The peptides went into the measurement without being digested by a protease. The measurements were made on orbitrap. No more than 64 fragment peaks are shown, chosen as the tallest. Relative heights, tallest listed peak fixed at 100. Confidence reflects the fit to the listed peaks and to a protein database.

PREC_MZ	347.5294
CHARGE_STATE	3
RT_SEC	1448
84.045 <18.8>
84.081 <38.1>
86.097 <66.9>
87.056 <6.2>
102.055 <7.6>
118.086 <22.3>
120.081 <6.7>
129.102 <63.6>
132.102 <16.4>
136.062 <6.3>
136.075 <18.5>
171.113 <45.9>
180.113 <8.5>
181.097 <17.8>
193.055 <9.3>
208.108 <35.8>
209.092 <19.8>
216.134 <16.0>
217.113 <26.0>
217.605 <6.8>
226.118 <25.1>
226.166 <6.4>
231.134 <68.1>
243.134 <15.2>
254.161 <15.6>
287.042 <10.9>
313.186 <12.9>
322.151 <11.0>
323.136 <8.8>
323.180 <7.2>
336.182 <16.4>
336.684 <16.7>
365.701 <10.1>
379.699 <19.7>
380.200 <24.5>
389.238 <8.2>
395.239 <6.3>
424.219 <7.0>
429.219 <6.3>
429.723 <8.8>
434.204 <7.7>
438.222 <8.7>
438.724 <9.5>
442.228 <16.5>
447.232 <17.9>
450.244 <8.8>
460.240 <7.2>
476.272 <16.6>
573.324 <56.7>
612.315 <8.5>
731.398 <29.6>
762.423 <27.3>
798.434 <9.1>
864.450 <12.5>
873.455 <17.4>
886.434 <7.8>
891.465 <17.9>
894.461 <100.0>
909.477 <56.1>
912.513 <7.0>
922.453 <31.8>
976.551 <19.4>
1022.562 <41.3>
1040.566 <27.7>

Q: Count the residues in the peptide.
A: 9 residues long.

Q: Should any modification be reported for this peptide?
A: No, none to report.

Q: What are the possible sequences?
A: {"QPNKPSKEL": 0.99}

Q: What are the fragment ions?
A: 132.102: y1+; 389.238: y3+; 476.272: y4+; 573.324: y5+; 912.513: y8+; 226.118: b2+; 909.477: b8+; 243.134: y2-H2O+; 798.434: y7-NH3+; 208.108: b2-H2O+; 209.092: b2-NH3+; 322.151: b3-H2O+; 323.136: b3-NH3+; 450.244: b4-H2O+; 762.423: b7-H2O+; 891.465: b8-H2O+; 1040.566: precursor+; 313.186: int KPS; 442.228: int PSKE; 84.045: immonium E-H2O; 84.081: immonium K-NH3; 86.097: immonium L/I; 87.056: immonium N; 102.055: immonium E

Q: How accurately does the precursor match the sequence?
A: Calculated m/z: 347.5293; error: +0.2 ppm.

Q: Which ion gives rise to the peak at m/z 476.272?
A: At m/z 476.272 the ion is y4+, which denotes the last 4 residues (SKEL), charge 1+.

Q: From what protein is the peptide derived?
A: Protein SDA1 homolog (SDAD1, Q9NVU7), residues 48 to 56.